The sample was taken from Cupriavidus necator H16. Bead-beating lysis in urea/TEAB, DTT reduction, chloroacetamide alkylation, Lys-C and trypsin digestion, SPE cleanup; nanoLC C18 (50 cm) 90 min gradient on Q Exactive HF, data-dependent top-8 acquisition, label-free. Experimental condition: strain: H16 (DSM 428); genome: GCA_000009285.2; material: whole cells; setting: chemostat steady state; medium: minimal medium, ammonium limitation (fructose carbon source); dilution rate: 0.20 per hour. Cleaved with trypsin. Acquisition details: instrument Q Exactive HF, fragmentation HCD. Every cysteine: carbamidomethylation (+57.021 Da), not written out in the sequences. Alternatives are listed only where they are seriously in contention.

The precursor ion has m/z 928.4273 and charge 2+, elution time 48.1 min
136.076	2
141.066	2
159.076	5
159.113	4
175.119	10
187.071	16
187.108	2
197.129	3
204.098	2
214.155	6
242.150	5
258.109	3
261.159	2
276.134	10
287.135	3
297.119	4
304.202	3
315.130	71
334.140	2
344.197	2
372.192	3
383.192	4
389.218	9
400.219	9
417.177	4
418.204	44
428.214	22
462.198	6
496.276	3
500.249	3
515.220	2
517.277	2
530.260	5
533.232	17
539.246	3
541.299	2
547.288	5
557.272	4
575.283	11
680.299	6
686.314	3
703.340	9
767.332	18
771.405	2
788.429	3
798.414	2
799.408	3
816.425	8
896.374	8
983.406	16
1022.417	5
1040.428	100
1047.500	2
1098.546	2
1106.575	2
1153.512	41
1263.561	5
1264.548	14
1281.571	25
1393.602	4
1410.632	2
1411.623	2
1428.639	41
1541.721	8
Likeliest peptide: GEQIFQIGSESFN[Deamidated]NER (0.98)
Chemical formula: C79H118N22O30
Backbone bonds with an ion: 13 of 15
From protein: Asparaginase (ansA, Q0KAG0)
Interpreted peaks:
mz,ion
159.08,a2
175.12,y1
187.07,b2
214.16,int. QI-CO
242.15,int. QI
258.11,int. EQ
261.16,int. IF
276.13,int. FQ
287.14,a3
297.12,b3-H2O
315.13,b3
389.22,int. QIF
400.22,a4
418.20,y3
428.21,b4
515.22,y4-H2O
517.28,int. QIFQ
533.23,y4
547.29,a5
557.27,b5-H2O
575.28,b5
680.30,y5
686.31,b6-NH3
703.34,b6
767.33,y6
788.43,a7
798.41,b7-H2O
816.43,b7
896.37,y7
983.41,y8
1022.42,y9-H2O
1040.43,y9
1153.51,y10
1263.56,y11-H2O
1264.55,y11-NH3
1281.57,y11
1410.63,y12-H2O
1411.62,y12-NH3
1428.64,y12
1541.72,y13